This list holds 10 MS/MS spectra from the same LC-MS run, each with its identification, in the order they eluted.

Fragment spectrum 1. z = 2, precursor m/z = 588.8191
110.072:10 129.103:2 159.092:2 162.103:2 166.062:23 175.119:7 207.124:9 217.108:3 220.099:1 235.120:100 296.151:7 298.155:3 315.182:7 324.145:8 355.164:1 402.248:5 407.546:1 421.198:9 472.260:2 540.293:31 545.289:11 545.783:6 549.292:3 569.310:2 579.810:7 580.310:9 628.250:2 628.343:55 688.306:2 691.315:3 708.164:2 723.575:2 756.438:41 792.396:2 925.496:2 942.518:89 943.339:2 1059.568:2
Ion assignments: {"110.072": "immonium H", "159.092": "immonium W", "175.119": "y1", "207.124": "a2", "217.108": "b2-H2O", "235.120": "b2", "296.151": "internal HW-CO", "315.182": "internal WK", "324.145": "internal HW", "355.164": "internal PEQ", "402.248": "y3", "421.198": "b3", "540.293": "y8²⁺", "549.292": "b4", "579.810": "precursor-H2O²⁺", "580.310": "precursor-NH3²⁺", "628.343": "y5", "756.438": "y6", "925.496": "y7-NH3", "942.518": "y7"}
Candidates:
1. PHWKPEQVR, almost certain
Chemical formula: C54H81N17O13 | Theoretical neutral mass: 1175.6200 Da | Bond coverage: 6 of 8 | Protein match: Ethanolamine kinase 2 (ETNK2, Q9NVF9) | Observed mass: 1175.624 Da | Order not shown by the fragments: P5-E6, Q7-V8

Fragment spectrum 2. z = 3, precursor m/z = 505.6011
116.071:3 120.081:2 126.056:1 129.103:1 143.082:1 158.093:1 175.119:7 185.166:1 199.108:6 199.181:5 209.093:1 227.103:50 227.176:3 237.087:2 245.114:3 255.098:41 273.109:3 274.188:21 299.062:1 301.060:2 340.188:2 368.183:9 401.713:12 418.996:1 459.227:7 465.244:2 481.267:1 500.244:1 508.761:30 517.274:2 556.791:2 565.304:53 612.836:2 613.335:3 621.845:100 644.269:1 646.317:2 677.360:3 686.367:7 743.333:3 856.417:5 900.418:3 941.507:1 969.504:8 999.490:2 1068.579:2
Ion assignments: {"116.071": "a1", "158.093": "y1-NH3", "175.119": "y1", "199.181": "internal LL-CO", "227.176": "internal LL", "245.114": "a2", "255.098": "b2-H2O", "273.109": "b2", "274.188": "y2", "368.183": "b3-H2O", "401.713": "y6²⁺", "459.227": "y7²⁺", "481.267": "b4-H2O", "500.244": "y4-NH3", "508.761": "y8²⁺", "517.274": "y4", "565.304": "y9²⁺", "612.836": "y10-H2O²⁺", "613.335": "y10-NH3²⁺", "621.845": "y10²⁺", "646.317": "y5", "677.360": "y11-H2O²⁺", "686.367": "y11²⁺", "900.418": "y7-NH3", "999.490": "y8-NH3"}
Candidates:
1. [Acetyl]-TELLVDRENEVR, almost certain
Chemical formula: C63H107N19O24 | Theoretical neutral mass: 1513.7736 Da | Bond coverage: 10 of 11 | Protein match: Ethanolamine kinase 2 (ETNK2, Q9NVF9) | Observed mass: 1513.781 Da | Order not shown by the fragments: N9-E10

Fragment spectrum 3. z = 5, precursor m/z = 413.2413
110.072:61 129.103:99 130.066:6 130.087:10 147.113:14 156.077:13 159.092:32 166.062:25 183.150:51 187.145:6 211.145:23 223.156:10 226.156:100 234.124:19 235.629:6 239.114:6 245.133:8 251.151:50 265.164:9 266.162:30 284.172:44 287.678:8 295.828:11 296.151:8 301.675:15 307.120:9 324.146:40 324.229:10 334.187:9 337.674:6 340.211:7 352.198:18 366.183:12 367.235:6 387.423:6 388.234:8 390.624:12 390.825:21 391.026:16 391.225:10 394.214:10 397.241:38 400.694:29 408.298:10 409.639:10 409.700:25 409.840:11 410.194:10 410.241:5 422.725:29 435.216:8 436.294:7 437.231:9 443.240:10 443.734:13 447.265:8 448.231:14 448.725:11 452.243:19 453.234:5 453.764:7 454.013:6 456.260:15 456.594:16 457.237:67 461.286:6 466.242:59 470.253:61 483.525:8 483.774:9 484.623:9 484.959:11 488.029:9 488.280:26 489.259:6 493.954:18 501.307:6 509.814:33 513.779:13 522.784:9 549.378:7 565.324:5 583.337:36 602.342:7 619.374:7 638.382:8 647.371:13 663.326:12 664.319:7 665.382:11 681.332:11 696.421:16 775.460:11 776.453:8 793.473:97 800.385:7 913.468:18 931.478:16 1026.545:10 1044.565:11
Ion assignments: {"110.072": "immonium H", "129.103": "y1-H2O", "130.087": "y1-NH3", "147.113": "y1", "159.092": "immonium W", "183.150": "internal LP-CO", "211.145": "internal LP", "223.156": "a2", "226.156": "internal PK", "235.629": "y3²⁺", "239.114": "internal HT", "251.151": "b2", "265.164": "y6³⁺", "266.162": "y2-H2O", "284.172": "y2", "296.151": "internal WH-CO", "301.675": "b5²⁺", "324.146": "internal WH", "324.229": "internal PIL", "334.187": "b3-H2O", "340.211": "y8³⁺", "352.198": "b3", "390.624": "y17⁵⁺", "390.825": "y17⁵⁺ iso1", "391.026": "y17⁵⁺ iso2", "391.225": "y17⁵⁺ iso3", "394.214": "b7²⁺", "397.241": "y6²⁺", "409.639": "precursor-H2O⁵⁺", "409.840": "precursor-NH3⁵⁺", "422.725": "b8²⁺", "436.294": "internal LPKP", "437.231": "internal LWH", "452.243": "y3-H2O", "456.260": "b13³⁺", "456.594": "b13³⁺ iso1", "457.237": "b9-H2O²⁺", "461.286": "y7²⁺", "466.242": "b9²⁺", "470.253": "y3", "489.259": "internal HTIH", "493.954": "b14³⁺", "501.307": "y8-NH3²⁺", "509.814": "y8²⁺", "513.779": "b10-H2O²⁺", "522.784": "b10²⁺", "549.378": "internal PKPIL", "565.324": "y4-H2O", "583.337": "y4", "602.342": "b5", "638.382": "y11²⁺", "647.371": "internal PILWH", "696.421": "y5", "776.453": "y6-NH3", "793.473": "y6", "913.468": "b9-H2O", "931.478": "b9", "1026.545": "b10-H2O", "1044.565": "b10"}
Candidates:
1. IHTIHANGSLPKPILWHK, almost certain
Chemical formula: C97H152N28O22 | Theoretical neutral mass: 2061.1636 Da | Bond coverage: 15 of 17 | Protein match: Ethanolamine kinase 2 (ETNK2, Q9NVF9) | Observed mass: 2061.170 Da | Order not shown by the fragments: I4-H5, A6-N7

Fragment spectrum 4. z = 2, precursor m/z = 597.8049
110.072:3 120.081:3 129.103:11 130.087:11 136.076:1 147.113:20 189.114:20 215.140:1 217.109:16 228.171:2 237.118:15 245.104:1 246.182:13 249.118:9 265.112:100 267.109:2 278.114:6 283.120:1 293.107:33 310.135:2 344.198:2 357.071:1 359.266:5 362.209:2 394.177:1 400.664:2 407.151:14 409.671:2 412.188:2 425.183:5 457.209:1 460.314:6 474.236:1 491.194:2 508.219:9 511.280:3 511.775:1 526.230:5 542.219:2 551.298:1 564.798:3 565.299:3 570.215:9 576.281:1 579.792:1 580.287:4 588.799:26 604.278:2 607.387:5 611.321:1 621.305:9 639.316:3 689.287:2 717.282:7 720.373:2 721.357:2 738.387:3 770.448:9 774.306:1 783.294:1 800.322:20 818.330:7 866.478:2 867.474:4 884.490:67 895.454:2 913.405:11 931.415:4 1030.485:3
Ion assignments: {"110.072": "immonium H", "120.081": "immonium F", "129.103": "y1-H2O", "130.087": "y1-NH3", "136.076": "immonium Y", "147.113": "y1", "215.140": "internal TL", "228.171": "y2-H2O", "246.182": "y2", "278.114": "internal NY", "283.120": "a2", "293.107": "b2-H2O", "344.198": "internal FTL-H2O", "359.266": "y3", "362.209": "internal FTL", "394.177": "internal YFT-H2O", "407.151": "b3-H2O", "409.671": "b6-H2O²⁺", "412.188": "internal YFT", "425.183": "internal NYF", "460.314": "y4", "511.280": "y8²⁺", "526.230": "internal NYFT", "570.215": "b4-H2O", "588.799": "precursor-H2O²⁺", "607.387": "y5", "717.282": "b5-H2O", "770.448": "y6", "818.330": "b6-H2O", "866.478": "y7-H2O", "884.490": "y7", "931.415": "b7-H2O", "1030.485": "b8-H2O"}
Candidates:
1. [Acetyl]-MHNYFTLVK, almost certain
Chemical formula: C56H83N13O14S | Theoretical neutral mass: 1193.5903 Da | Bond coverage: 8 of 8 | Protein match: Ethanolamine kinase 2 (ETNK2, Q9NVF9) | Observed mass: 1193.595 Da | Order not shown by the fragments: none

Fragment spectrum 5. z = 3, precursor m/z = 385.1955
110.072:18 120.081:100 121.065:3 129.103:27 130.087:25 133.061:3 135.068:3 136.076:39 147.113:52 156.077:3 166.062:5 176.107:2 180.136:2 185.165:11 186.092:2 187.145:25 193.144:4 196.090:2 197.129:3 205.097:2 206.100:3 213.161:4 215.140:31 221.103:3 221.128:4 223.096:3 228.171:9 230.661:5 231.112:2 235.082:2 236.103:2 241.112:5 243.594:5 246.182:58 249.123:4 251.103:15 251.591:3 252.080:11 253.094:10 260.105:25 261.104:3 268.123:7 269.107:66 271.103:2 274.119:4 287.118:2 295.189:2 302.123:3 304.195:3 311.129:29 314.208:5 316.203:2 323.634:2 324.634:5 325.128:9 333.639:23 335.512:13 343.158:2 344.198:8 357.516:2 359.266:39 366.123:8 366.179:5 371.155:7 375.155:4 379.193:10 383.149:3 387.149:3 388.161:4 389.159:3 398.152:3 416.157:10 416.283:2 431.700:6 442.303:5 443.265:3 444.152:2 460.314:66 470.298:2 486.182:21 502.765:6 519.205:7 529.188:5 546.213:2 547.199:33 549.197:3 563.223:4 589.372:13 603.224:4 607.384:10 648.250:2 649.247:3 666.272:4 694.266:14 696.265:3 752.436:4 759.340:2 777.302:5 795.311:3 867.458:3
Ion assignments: {"110.072": "immonium H", "120.081": "immonium F", "129.103": "y1-H2O", "130.087": "y1-NH3", "136.076": "immonium Y", "147.113": "y1", "180.136": "y3²⁺", "185.165": "internal LV-CO", "187.145": "internal TL-CO", "197.129": "internal TL-H2O", "213.161": "internal LV", "215.140": "internal TL", "221.128": "internal FT-CO", "228.171": "y2-H2O", "230.661": "y4²⁺", "231.112": "internal FT-H2O", "241.112": "a2", "246.182": "y2", "249.123": "internal FT", "253.094": "internal HN[Deamidated]", "269.107": "b2", "295.189": "y5-H2O²⁺", "304.195": "y5²⁺", "314.208": "internal TLV", "359.266": "y3", "366.123": "b3-H2O", "379.193": "precursor-H2O³⁺", "389.159": "b6-H2O²⁺", "416.157": "internal HN[Deamidated]Y", "442.303": "y4-H2O", "460.314": "y4", "502.765": "y8-H2O²⁺", "519.205": "a4", "529.188": "b4-H2O", "547.199": "b4", "563.223": "internal HN[Deamidated]YF", "589.372": "y5-H2O", "607.384": "y5", "666.272": "a5", "694.266": "b5", "752.436": "y6-H2O", "777.302": "b6-H2O", "795.311": "b6", "867.458": "y7-H2O"}
Candidates:
1. MHN[Deamidated]YFTLVK, almost certain
Chemical formula: C54H80N12O14S | Theoretical neutral mass: 1152.5638 Da | Bond coverage: 6 of 8 | Protein match: Ethanolamine kinase 2 (ETNK2, Q9NVF9) | Observed mass: 1152.565 Da | Order not shown by the fragments: M1-H2, N3-Y4

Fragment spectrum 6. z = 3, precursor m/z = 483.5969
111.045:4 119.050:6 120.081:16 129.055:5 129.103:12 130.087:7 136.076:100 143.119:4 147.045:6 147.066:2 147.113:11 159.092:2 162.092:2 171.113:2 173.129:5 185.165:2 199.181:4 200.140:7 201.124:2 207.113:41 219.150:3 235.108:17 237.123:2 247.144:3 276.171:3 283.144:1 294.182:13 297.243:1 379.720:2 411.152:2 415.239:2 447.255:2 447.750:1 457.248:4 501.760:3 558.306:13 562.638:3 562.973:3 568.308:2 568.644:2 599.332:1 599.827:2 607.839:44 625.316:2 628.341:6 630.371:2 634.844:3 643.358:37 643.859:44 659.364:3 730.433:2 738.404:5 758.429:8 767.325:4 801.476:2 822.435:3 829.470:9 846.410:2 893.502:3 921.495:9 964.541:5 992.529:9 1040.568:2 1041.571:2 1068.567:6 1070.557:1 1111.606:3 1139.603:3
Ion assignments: {"120.081": "immonium F", "129.103": "y1-H2O", "130.087": "y1-NH3", "136.076": "immonium Y", "143.119": "internal AV-CO", "147.113": "y1", "171.113": "internal AV", "207.113": "a2", "235.108": "b2", "276.171": "y2-H2O", "294.182": "y2", "447.255": "b4", "457.248": "y3", "501.760": "y7²⁺", "558.306": "y8²⁺", "599.332": "y9-NH3²⁺", "607.839": "y9²⁺", "634.844": "y10-NH3²⁺", "643.358": "y10²⁺", "643.859": "y10²⁺ iso1", "846.410": "y6", "964.541": "a8", "992.529": "b8"}
Candidates:
1. YAVIRFNQYFK, almost certain
Chemical formula: C71H101N17O16 | Theoretical neutral mass: 1447.7612 Da | Bond coverage: 8 of 10 | Protein match: Ethanolamine kinase 2 (ETNK2, Q9NVF9) | Observed mass: 1447.769 Da | Order not shown by the fragments: F6-Q8

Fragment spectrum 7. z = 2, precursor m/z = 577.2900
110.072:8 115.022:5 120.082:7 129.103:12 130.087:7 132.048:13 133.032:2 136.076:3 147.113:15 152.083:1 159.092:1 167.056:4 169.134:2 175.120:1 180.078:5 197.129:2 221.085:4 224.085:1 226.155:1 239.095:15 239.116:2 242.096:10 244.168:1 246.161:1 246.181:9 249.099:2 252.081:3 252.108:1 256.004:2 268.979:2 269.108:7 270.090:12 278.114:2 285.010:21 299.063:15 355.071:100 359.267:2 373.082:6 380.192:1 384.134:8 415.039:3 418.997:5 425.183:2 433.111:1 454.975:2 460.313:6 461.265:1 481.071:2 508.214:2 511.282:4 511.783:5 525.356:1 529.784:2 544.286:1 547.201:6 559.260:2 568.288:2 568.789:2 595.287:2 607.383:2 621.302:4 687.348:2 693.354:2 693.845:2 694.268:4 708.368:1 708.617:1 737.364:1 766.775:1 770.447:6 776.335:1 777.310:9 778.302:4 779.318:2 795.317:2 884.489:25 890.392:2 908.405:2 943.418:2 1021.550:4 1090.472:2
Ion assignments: {"110.072": "immonium H", "120.082": "immonium F", "129.103": "y1-H2O", "130.087": "y1-NH3", "136.076": "immonium Y", "147.113": "y1", "246.181": "y2", "269.108": "b2", "359.267": "y3", "384.134": "b3", "460.313": "y4", "547.201": "b4", "568.288": "precursor-H2O²⁺", "568.789": "precursor-H2O²⁺ iso1", "607.383": "y5", "694.268": "b5", "770.447": "y6", "777.310": "b6-H2O", "795.317": "b6", "890.392": "b7-H2O", "908.405": "b7"}
Candidates:
1. MHN[Deamidated]YFTLVK, almost certain
Chemical formula: C54H80N12O14S | Theoretical neutral mass: 1152.5638 Da | Bond coverage: 7 of 8 | Protein match: Ethanolamine kinase 2 (ETNK2, Q9NVF9) | Observed mass: 1152.565 Da | Order not shown by the fragments: M1-H2

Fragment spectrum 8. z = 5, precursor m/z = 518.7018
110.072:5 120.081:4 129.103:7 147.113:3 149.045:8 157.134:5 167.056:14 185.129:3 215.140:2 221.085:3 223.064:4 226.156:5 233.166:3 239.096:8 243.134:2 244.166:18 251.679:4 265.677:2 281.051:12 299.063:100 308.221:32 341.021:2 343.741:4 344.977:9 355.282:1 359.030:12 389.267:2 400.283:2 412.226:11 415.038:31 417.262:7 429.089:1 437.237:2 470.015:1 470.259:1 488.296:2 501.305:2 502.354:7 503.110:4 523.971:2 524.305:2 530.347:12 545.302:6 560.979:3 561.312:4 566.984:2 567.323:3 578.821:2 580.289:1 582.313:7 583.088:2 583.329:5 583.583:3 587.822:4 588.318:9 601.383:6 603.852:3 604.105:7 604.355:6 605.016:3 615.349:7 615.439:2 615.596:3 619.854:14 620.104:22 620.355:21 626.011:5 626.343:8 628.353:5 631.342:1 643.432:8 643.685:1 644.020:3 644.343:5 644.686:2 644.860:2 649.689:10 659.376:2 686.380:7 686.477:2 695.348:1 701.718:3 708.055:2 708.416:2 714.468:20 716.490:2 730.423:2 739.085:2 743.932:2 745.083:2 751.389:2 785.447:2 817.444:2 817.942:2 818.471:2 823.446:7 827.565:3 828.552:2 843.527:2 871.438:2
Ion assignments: {"110.072": "immonium H", "120.081": "immonium F", "129.103": "y1-H2O", "147.113": "y1", "226.156": "y2-H2O", "233.166": "a2", "244.166": "y2", "265.677": "b4²⁺", "389.267": "a3", "412.226": "y8²⁺", "417.262": "b3", "501.305": "y5", "502.354": "a4", "530.347": "b4", "545.302": "y15³⁺", "587.822": "y11²⁺", "588.318": "y16³⁺", "615.349": "y6", "615.439": "a5", "626.011": "y17³⁺", "626.343": "y17³⁺ iso1", "643.432": "b5", "649.689": "y18³⁺", "686.380": "y7", "686.477": "a6", "714.468": "b6", "743.932": "y14²⁺", "745.083": "b20³⁺", "785.447": "y15-CH4SO²⁺", "817.444": "y15²⁺", "817.942": "y15²⁺ iso1", "818.471": "b14-H2O²⁺", "823.446": "y8"}
Candidates:
1. LFRLIALEM[Oxidation]AKIHTIHANGSLPK, almost certain
Chemical formula: C118H197N33O30S | Theoretical neutral mass: 2588.4625 Da | Bond coverage: 15 of 22 | Protein match: Ethanolamine kinase 2 (ETNK2, Q9NVF9) | Observed mass: 2588.473 Da | Order not shown by the fragments: L1-R3, A10-I12, H13-I15, G19-S20

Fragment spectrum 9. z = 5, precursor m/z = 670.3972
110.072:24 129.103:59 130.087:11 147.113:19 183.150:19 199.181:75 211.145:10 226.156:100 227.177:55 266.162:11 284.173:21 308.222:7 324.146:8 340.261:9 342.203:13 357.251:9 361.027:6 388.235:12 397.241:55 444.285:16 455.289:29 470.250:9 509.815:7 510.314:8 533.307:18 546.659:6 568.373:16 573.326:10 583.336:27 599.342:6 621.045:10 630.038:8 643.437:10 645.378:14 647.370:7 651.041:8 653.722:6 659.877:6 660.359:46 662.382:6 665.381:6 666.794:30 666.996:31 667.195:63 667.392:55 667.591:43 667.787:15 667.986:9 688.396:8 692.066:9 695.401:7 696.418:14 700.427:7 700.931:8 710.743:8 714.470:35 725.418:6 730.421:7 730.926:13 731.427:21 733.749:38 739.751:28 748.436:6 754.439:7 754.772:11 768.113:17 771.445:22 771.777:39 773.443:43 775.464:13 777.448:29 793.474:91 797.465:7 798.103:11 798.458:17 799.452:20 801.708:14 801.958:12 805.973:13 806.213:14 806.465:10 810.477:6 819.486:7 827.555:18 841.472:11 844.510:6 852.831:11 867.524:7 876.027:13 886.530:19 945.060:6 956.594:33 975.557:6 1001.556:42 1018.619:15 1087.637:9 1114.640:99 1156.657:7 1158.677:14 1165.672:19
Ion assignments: {"110.072": "immonium H", "129.103": "y1-H2O", "130.087": "y1-NH3", "147.113": "y1", "266.162": "y2-H2O", "284.173": "y2", "397.241": "y6²⁺", "470.250": "y3", "509.815": "y8²⁺", "510.314": "y8²⁺ iso1", "533.307": "y14³⁺", "546.659": "b14³⁺", "583.336": "y4", "630.038": "b16³⁺", "643.437": "b5", "647.370": "internal PILWH", "653.722": "b17³⁺", "666.794": "precursor-H2O⁵⁺", "666.996": "precursor-NH3⁵⁺", "667.195": "precursor-NH3⁵⁺ iso1", "667.392": "precursor-NH3⁵⁺ iso2", "667.591": "precursor-NH3⁵⁺ iso3", "695.401": "y12²⁺", "696.418": "y5", "700.427": "b12²⁺", "700.931": "b12²⁺ iso1", "710.743": "b19³⁺", "714.470": "b6", "730.926": "y13²⁺", "731.427": "y13²⁺ iso1", "739.751": "b20³⁺", "754.439": "y20³⁺", "754.772": "y20³⁺ iso1", "777.448": "b21³⁺", "793.474": "y6", "799.452": "y14²⁺", "810.477": "b14-H2O²⁺", "819.486": "b14²⁺", "827.555": "b7", "867.524": "b15-NH3²⁺", "876.027": "b15²⁺", "956.594": "b8", "1018.619": "y8", "1087.637": "b9", "1156.657": "b21-H2O²⁺", "1158.677": "b10", "1165.672": "b21²⁺"}
Candidates:
1. LFRLIALEMAKIHTIHANGSLPKPILWHK, almost certain
Chemical formula: C158H255N43O35S | Theoretical neutral mass: 3346.9216 Da | Bond coverage: 20 of 28 | Protein match: Ethanolamine kinase 2 (ETNK2, Q9NVF9) | Observed mass: 3346.950 Da | Order not shown by the fragments: L1-I5, K11-I12, H13-T14, N18-G19, P22-K23

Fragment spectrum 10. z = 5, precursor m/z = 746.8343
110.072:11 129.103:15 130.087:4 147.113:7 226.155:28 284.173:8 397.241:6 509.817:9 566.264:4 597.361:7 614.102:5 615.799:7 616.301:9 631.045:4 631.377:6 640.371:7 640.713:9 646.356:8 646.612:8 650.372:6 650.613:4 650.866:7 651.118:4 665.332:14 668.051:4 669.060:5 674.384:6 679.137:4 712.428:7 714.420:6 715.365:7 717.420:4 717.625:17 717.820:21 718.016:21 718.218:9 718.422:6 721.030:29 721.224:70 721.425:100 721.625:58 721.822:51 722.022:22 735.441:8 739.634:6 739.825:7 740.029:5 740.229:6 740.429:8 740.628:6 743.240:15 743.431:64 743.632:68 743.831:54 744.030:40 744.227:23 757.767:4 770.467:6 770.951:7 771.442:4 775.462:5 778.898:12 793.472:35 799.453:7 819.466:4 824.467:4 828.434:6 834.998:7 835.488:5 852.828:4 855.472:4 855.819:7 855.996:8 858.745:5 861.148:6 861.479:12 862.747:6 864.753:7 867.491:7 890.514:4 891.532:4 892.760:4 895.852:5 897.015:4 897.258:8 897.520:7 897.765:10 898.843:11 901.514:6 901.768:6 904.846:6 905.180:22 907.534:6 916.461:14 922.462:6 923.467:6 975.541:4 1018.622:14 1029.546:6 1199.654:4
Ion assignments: {"110.072": "immonium H", "129.103": "y1-H2O", "130.087": "y1-NH3", "147.113": "y1", "284.173": "y2", "397.241": "y6²⁺", "509.817": "y8²⁺", "640.371": "b16³⁺", "650.372": "y17³⁺", "721.030": "y31⁵⁺", "721.224": "y31⁵⁺ iso1", "721.425": "y31⁵⁺ iso2", "721.625": "y31⁵⁺ iso3", "743.240": "precursor-H2O⁵⁺", "743.431": "precursor-NH3⁵⁺", "743.632": "precursor-NH3⁵⁺ iso1", "743.831": "precursor-NH3⁵⁺ iso2", "744.030": "precursor-NH3⁵⁺ iso3", "770.951": "b13²⁺", "793.472": "y6", "799.453": "b6", "834.998": "b14²⁺", "855.996": "y15²⁺", "891.532": "b15²⁺", "897.520": "y16-H2O²⁺", "904.846": "b24³⁺", "1018.622": "y8"}
Candidates:
1. EPRLFRLIALEMAKIHTIHANGSLPKPILWHK, highly likely
Chemical formula: C174H281N49O40S | Theoretical neutral mass: 3729.1181 Da | Bond coverage: 11 of 31 | Protein match: Ethanolamine kinase 2 (ETNK2, Q9NVF9) | Observed mass: 3729.135 Da | Order not shown by the fragments: P2-R6, L7-A13, I18-L24, P25-K26, P27-W30

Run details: Species of origin: Homo sapiens. Proteins were digested with trypsin. Fragmentation was carried out by HCD.